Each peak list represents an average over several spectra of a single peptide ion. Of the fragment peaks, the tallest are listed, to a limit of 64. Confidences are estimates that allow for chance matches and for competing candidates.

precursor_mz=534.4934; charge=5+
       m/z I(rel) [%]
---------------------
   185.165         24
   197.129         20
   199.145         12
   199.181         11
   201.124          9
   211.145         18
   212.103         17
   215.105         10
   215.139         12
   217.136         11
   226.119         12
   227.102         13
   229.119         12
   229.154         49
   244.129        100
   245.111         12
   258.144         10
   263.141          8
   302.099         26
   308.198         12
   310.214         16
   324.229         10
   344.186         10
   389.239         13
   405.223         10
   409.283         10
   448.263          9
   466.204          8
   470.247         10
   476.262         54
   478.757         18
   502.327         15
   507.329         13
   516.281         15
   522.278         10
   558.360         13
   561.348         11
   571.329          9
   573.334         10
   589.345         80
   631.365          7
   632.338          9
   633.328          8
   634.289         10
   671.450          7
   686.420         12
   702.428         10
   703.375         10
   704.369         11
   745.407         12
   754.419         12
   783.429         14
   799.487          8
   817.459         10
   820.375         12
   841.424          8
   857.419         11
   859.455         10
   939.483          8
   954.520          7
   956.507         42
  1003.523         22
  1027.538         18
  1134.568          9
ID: HGPLALIDADMPVIVVAPNNELLEK - almost certain, 99%
PTMs: none
Calculated monoisotopic mass: 2667.4306 Da
Intensity explained: 43%
Cleavages seen: 14 of 24
Taxon: Escherichia coli
Interpreted peaks:
y2-H2O	258.144
int DAD	302.099
int PVI	310.214
y3	389.239
b4	405.223
int PVIV	409.283
a5	448.263
y8-NH3++	470.247
b5	476.262
y8++	478.757
y4	502.327
a6	561.348
b6-H2O	571.329
b6	589.345
y5	631.365
b7	702.428
y6	745.407
b8	817.459
y7	859.455
y8-NH3	939.483
y8	956.507
b10	1003.523
y9	1027.538
b11	1134.568

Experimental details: Biological source: Escherichia coli. The experiment used HCD for fragmentation.